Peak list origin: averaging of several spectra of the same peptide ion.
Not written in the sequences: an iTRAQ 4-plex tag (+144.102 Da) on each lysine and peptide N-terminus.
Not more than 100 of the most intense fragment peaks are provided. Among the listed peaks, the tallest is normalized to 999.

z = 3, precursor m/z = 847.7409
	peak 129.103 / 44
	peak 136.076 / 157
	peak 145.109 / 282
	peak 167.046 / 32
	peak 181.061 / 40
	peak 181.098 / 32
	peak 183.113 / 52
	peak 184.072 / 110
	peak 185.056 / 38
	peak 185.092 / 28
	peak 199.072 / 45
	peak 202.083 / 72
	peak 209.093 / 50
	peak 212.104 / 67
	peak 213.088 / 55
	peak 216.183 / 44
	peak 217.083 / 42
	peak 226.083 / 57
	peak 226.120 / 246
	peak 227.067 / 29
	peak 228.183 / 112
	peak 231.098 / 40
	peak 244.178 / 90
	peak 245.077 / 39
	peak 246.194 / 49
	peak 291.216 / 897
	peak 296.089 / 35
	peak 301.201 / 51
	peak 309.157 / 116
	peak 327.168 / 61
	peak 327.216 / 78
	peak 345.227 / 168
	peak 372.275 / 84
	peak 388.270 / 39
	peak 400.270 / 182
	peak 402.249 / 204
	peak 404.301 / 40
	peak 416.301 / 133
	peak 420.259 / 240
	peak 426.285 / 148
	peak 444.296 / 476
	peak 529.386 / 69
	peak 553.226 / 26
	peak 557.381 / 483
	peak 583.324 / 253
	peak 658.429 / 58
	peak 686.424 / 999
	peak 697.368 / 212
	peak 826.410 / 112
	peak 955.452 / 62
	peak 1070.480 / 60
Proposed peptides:
- VTVLEPQTENSEDEENYEK | 99%
Modifications: only the fixed ones; Molecular formula: C102[13C]6H169N25[15N]2O43; Monoisotopic mass: 2540.2010 Da; Intensity explained: 85%; From protein: EMP1 trafficking protein-7 (PTP7, O97336); Species: Plasmodium falciparum; Order not shown by the fragments: P6-E12
Peak identities: 686.42 = b5; 291.22 = y1; 557.38 = b4; 444.30 = b3; 145.11 = tag ion; 583.32 = y3; 226.12 = internal-PQ; 420.26 = y2; 697.37 = y4; 402.25 = y2-H2O; 345.23 = b2; 136.08 = imm(Y); 426.29 = b3-H2O; 416.30 = a3; 309.16 = internal-PQT-H2O; 826.41 = y5; 184.07 = internal-NS-H2O; 244.18 = b1; 327.22 = b2-H2O; 202.08 = internal-NS; 529.39 = a4; 955.45 = y6; 327.17 = internal-PQT; 1070.48 = y7; 658.43 = a5; 213.09 = internal-TE-H2O; 199.07 = internal-SE-H2O; 216.18 = a1; 217.08 = internal-SE; 231.10 = internal-TE; 245.08 = internal-ED; 227.07 = internal-ED-H2O

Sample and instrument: Origin (species): Plasmodium falciparum. Fragmentation mode: HCD.